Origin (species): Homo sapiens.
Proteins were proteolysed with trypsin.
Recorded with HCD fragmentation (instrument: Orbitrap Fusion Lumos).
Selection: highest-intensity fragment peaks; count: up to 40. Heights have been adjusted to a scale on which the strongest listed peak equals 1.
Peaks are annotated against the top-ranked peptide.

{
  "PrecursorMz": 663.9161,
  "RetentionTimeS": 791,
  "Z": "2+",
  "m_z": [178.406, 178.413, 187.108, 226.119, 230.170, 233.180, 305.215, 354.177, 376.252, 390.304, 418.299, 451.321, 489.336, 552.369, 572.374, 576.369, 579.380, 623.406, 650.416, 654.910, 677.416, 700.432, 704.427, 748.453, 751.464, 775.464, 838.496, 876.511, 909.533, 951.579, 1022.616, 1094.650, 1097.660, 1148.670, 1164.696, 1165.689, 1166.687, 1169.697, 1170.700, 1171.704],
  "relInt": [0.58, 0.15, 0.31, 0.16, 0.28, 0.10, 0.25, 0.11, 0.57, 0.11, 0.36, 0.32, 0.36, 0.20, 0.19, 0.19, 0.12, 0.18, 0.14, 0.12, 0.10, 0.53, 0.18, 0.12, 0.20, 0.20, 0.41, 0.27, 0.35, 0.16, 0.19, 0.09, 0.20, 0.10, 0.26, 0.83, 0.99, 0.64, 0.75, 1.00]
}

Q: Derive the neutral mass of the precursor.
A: The expression (m/z − 1.00728) × 2 evaluates to 1325.818 Da.

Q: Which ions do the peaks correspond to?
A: tag ion 305.215, b1 376.252, y1 451.321, b2 489.336, b3 576.369, y2 579.380, y3 650.416, precursor-H2O²⁺ 654.910, b4 677.416, b5 748.453, y4 751.464, y5 838.496, b6 876.511, y6 951.579

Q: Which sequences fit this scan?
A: (+304.21)-ALSTAQK(+304.21)
P(correct): 0.99

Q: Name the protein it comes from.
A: Golgin subfamily A member 4 (GOLGA4, Q13439), residues 419 to 425.

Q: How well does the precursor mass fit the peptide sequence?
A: The calculated m/z comes out at 663.9155, for an error of +0.9 ppm.

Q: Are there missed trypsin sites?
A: None present.